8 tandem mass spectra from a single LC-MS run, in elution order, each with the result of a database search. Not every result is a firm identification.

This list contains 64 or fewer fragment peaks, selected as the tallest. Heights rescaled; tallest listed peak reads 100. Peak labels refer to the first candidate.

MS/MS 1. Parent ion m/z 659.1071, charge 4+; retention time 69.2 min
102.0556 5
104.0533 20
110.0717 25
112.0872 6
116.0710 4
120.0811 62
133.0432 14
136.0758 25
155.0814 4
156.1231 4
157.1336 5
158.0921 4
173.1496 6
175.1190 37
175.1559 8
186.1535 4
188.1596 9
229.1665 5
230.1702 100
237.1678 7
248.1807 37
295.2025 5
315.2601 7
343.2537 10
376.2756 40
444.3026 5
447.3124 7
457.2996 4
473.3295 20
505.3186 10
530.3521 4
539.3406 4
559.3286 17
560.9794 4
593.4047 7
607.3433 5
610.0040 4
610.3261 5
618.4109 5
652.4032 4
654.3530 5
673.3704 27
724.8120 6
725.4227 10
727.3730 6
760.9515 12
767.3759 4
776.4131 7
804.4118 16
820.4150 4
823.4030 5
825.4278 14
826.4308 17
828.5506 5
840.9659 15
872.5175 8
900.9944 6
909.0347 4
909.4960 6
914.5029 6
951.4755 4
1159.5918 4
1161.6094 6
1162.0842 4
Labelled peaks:
immonium E 102.0556
immonium M 104.0533
immonium R-NH3 112.0872
immonium F 120.0811
immonium C(cam) 133.0432
immonium Y 136.0758
y1-NH3 158.0921
y1 175.1190
cleaved tag 230.1702
y3++ 295.2025
a1 315.2601
b1 343.2537
b2 444.3026
b3 559.3286
y11+++ 560.9794
y12+++ 610.0040
p-NH3++++ 654.3530
b4 673.3704
y10++ 760.9515
a5 776.4131
b5 804.4118
y11++ 840.9659
y6 872.5175
y12++ 914.5029
b6 951.4755
Ranking:
- [TMT6plex]-ITDNMFC[Carbamidomethyl]AGYK[TMT6plex]PGEGK[TMT6plex]R at M+2, 99%
Backbone bonds with an ion: 10 of 16
Precursor neutral mass: 2632.399 Da (M+2 peak)
Order not shown by the fragments: A8-K11, P12-E14, G15-K16

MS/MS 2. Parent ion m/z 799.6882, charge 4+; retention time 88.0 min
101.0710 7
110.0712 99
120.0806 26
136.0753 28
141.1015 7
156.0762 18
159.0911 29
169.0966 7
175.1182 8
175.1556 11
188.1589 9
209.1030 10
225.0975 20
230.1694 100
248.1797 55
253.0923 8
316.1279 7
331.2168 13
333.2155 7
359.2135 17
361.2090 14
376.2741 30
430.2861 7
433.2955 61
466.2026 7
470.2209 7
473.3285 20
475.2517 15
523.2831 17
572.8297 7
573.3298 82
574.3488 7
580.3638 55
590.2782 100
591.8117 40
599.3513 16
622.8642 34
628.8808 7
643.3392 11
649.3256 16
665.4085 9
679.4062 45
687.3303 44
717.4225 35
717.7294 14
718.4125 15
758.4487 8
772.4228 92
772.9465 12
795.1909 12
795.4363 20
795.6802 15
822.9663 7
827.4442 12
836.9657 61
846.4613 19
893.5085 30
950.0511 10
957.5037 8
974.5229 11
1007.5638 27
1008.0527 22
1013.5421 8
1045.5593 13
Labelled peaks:
immonium Q 101.0710
immonium H 110.0712
immonium F 120.0806
immonium W 159.0911
int HA 209.1030
int N[Deamidated]H-CO 225.0975
cleaved tag 230.1694
int N[Deamidated]H 253.0923
int WE 316.1279
b1 331.2168
y4++ 359.2135
y1 376.2741
b2 430.2861
y2 433.2955
int HAQE 466.2026
y7++ 523.2831
b7++ 573.3298
y3 580.3638
y8++ 591.8117
b8++ 622.8642
y9++ 649.3256
b9++ 679.4062
y4 717.4225
b15+++ 717.7294
p-H2O++++ 795.1909
p-NH3++++ 795.4363
p-NH3++++ M+1 795.6802
b11++ 836.9657
y5 846.4613
b12++ 893.5085
b13++ 950.0511
y6-NH3 957.5037
y6 974.5229
b14++ 1007.5638
y7 1045.5593
Ranking:
- [TMT6plex]-TVGGK[TMT6plex]EDVIWELLN[Deamidated]HAQEHFGK[TMT6plex], 99%
Precursor mass error: -3.0 ppm
Backbone bonds with an ion: 16 of 21
Precursor neutral mass: 3194.724 Da
Order not shown by the fragments: G3-D7, W10-E11

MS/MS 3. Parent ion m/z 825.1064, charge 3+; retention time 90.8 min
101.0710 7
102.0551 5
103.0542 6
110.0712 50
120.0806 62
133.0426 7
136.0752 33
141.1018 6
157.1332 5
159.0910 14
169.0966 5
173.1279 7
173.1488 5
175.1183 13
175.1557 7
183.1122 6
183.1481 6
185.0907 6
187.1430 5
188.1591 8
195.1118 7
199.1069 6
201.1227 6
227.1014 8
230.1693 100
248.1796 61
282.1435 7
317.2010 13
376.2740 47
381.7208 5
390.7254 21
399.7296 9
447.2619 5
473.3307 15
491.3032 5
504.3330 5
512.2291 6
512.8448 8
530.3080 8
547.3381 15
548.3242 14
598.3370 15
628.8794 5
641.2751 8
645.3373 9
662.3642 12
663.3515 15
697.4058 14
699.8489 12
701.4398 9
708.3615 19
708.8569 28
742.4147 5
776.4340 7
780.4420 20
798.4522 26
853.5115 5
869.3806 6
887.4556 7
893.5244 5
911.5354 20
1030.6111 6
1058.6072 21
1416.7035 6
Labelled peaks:
immonium E 102.0551
immonium F 120.0806
cleaved tag 230.1693
int PPS 282.1435
b1 317.2010
y1 376.2740
y2 491.3032
int PPSTE 512.2291
y3-H2O 530.3080
y3 548.3242
b4 598.3370
int PPSTEE 641.2751
y4-NH3 645.3373
y4 662.3642
b5 697.4058
y11-NH3++ 699.8489
y11++ 708.3615
y11++ M+1 708.8569
b6-H2O 780.4420
b6 798.4522
y6-NH3 887.4556
b7-H2O 893.5244
b7 911.5354
a8 1030.6111
b8 1058.6072
Ranking:
- [TMT6plex]-SPPSVTLFPPSTEELNGN[Deamidated]K[TMT6plex], 80%
- [TMT6plex]-SPPSVTLFPPSTEELN[Deamidated]GNK[TMT6plex], 20%
These differ only in where the modification sits.
Precursor neutral mass: 2472.297 Da

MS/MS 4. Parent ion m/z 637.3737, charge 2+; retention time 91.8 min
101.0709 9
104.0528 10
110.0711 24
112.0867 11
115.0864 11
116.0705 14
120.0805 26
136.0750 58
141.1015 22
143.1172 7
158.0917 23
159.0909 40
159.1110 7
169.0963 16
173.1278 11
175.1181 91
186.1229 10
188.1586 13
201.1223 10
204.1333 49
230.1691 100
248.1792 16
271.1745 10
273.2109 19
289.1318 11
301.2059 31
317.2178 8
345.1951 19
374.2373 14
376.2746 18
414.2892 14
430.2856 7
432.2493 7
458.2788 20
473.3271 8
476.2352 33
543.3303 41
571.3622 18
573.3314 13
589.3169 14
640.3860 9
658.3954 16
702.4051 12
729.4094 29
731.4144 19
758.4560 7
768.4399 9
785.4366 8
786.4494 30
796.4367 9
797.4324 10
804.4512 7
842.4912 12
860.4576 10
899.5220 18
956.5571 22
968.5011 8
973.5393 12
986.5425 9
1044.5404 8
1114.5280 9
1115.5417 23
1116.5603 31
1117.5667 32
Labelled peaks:
immonium R-NH3 112.0867
y1-NH3 158.0917
immonium W 159.0909
y1 175.1181
cleaved tag 230.1691
y2-NH3 271.1745
a1 273.2109
b1 301.2059
b2 414.2892
y4 432.2493
b3 543.3303
b4 729.4094
y6 731.4144
b5 842.4912
y7 860.4576
y8 973.5393
b7 986.5425
Ranking:
- [TMT6plex]-ALEWLGSIR, 75%
Precursor neutral mass: 1272.733 Da

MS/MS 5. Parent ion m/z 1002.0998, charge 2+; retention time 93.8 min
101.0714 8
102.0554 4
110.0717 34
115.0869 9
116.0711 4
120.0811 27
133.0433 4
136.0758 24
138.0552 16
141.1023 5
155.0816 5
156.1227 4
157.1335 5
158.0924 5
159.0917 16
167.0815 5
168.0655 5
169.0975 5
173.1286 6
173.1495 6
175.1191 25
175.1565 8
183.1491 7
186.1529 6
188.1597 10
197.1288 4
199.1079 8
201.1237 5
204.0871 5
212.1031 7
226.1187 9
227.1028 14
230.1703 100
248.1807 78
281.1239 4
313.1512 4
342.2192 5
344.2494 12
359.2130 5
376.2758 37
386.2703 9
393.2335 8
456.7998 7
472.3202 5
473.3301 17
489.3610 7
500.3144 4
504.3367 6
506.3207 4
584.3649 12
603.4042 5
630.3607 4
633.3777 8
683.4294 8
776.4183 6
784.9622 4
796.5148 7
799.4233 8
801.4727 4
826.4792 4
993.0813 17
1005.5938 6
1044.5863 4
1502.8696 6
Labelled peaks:
immonium F 120.0811
y1-NH3 158.0924
y1 175.1191
cleaved tag 230.1703
b1 386.2703
a2 472.3202
b2 500.3144
b9++ 630.3607
b12-H2O++ 784.9622
b5-NH3 826.4792
p-NH3++ 993.0813
b7-NH3 1044.5863
y14 1502.8696
Ranking:
- [TMT6plex]-RNPFVFAPTLLTVAAR at M+1, 65%
Precursor neutral mass: 2002.185 Da (M+1 peak)

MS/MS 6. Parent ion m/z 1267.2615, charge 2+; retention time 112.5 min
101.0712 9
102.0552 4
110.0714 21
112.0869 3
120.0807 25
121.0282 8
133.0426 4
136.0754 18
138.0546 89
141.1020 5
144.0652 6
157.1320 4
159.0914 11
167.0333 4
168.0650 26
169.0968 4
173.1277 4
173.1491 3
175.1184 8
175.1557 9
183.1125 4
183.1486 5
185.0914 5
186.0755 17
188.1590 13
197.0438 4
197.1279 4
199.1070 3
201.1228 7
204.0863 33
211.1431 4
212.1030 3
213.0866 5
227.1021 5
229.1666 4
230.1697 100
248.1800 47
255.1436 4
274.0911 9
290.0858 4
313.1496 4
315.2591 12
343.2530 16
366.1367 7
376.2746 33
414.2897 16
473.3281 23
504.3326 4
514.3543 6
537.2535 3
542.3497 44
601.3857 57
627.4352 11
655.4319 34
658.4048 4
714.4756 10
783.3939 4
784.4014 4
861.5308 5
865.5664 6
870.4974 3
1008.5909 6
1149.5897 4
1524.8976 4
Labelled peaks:
immonium Q 101.0712
immonium F 120.0807
cleaved tag 230.1697
a1 315.2591
b1 343.2530
y1 376.2746
b2 414.2897
y2 504.3326
a3 514.3543
b3 542.3497
y3 601.3857
a4 627.4352
b4 655.4319
y4 714.4756
y5 861.5308
b6 865.5664
Ranking:
- [TMT6plex]-IAQLPLTGSTSIIFFLPQK[TMT6plex] at M+1, 99%
Backbone bonds with an ion: 10 of 18
Precursor neutral mass: 2532.508 Da (M+1 peak)
Order not shown by the fragments: P5-L6, T7-F14

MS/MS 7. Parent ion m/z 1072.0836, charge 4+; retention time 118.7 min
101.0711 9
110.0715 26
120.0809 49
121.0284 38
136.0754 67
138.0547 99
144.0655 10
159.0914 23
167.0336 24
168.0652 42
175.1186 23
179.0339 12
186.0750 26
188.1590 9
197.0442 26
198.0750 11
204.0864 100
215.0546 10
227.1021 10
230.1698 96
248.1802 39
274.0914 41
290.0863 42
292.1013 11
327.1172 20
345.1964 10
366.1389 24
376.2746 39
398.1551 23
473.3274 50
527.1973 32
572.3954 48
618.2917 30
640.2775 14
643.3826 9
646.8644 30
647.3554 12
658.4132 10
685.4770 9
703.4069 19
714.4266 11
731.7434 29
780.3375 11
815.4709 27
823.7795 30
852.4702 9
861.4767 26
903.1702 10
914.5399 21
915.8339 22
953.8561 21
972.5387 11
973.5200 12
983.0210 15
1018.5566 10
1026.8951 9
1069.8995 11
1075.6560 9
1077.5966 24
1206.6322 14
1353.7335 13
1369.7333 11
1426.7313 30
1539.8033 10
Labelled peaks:
immonium Q 101.0711
immonium F 120.0809
immonium Y 136.0754
y1 175.1186
cleaved tag 230.1698
b1 345.1964
b4 618.2917
y5 643.3826
b8++ 646.8644
b9++ 703.4069
y6 714.4266
b14+++ 731.7434
y7 815.4709
b16+++ 823.7795
b17+++ 861.4767
y8 914.5399
b18+++ 915.8339
b20+++ 972.5387
b22+++ 1069.8995
y9 1077.5966
y12 1426.7313
y13 1539.8033
Ranking:
- [TMT6plex]-DSADGFLK[TMT6plex]IPSK[TMT6plex]MDFELYLGYEYVTALQNLR at M+1, 99%
Backbone bonds with an ion: 16 of 30
Precursor neutral mass: 4284.305 Da (M+1 peak)
Order not shown by the fragments: S2-D4, G5-K8, P10-D14, F15-E16, Y21-E22, L27-L30

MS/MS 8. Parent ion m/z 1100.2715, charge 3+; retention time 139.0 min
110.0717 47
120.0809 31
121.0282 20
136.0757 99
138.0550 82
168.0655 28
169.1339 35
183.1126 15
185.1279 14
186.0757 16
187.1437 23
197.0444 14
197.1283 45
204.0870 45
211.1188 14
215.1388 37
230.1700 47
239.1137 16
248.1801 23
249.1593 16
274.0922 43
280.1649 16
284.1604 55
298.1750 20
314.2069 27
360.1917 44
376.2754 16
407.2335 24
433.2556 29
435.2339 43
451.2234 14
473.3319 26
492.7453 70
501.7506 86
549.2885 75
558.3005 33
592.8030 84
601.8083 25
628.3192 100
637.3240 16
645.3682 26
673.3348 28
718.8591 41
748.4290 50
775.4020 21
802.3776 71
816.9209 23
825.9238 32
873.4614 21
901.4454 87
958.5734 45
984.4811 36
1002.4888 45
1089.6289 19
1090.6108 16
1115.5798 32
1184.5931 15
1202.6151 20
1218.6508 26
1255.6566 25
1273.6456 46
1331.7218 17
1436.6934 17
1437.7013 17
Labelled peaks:
immonium H 110.0717
immonium Y 136.0757
cleaved tag 230.1700
int VTL 314.2069
b4 558.3005
b5 673.3348
b6 802.3776
b7 901.4454
b8-H2O 984.4811
b8 1002.4888
b9 1115.5798
b10-H2O 1184.5931
b10 1202.6151
b11-H2O 1255.6566
b11 1273.6456
b12 1436.6934
b12 M+1 1437.7013
Ranking:
- [TMT6plex]-GGVDDEVTLSAYITIALLEMPLLVTHSIV, 90%
Precursor mass error: -1.8 ppm
Backbone bonds with an ion: 9 of 28
Precursor neutral mass: 3297.793 Da
Order not shown by the fragments: G1-D4, I13-V29

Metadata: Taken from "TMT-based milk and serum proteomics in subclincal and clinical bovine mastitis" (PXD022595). The sample was sourced from Bos taurus. Recorded for this sample: material: serum. The peptides result from digestion with trypsin. These spectra were measured on Q Exactive.